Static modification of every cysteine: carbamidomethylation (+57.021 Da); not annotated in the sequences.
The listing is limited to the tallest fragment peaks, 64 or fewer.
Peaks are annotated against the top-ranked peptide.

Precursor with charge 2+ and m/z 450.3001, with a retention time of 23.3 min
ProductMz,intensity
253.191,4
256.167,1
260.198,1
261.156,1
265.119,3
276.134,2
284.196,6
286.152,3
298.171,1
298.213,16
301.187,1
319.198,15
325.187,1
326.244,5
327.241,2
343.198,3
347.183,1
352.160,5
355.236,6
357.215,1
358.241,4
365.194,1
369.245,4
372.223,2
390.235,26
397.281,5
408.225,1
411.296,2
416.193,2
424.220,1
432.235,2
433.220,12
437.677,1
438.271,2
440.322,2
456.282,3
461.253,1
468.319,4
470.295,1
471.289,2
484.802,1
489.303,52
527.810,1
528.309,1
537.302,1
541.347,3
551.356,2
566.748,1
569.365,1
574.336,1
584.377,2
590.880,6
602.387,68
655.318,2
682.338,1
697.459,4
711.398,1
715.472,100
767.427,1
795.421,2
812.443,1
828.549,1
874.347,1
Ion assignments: 319.198 y3, 390.235 y4, 489.303 y5, 602.387 y6, 715.472 y7, 358.241 y7^2, 828.549 y8, 298.213 b3, 411.296 b4, 301.187 y3-H2O, 372.223 y4-H2O, 471.289 y5-H2O, 584.377 y6-H2O, 697.459 y7-H2O, 284.196 LVA internal, 326.244 ILV internal, 343.198 VAAT internal, 355.236 LVAA internal, 397.281 ILVA internal
Best candidate: AIILVAATK
Confidence: confident
Next best: none close
Modifications: none; Theoretical neutral mass: 898.5852 Da; Mass error: +0.5 ppm; Share of listed intensity explained: 77%; Bonds covered: 6 of 8; Protein: Alanine--tRNA ligase (alaS, Q1D084); Protein positions: 832-840; Species: Myxococcus xanthus; Measured neutral mass: 898.586 Da; Order not fixed by the main ion series: A7-K9
Likely interfering peptide: GSIYHSHSFDATMTHIAGWK/5 at m/z 450.01, with 461.253 y4, 574.336 y5, 711.398 y6, 812.443 y7

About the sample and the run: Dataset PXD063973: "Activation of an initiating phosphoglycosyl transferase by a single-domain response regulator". The origin of the sample is Myxococcus xanthus DK 1622. Sample details: strain: DK1622 background; material: cells. Proteolysis was carried out with trypsin. The peptide ions were fragmented by HCD; the mass spectrometer was Orbitrap Exploris 480.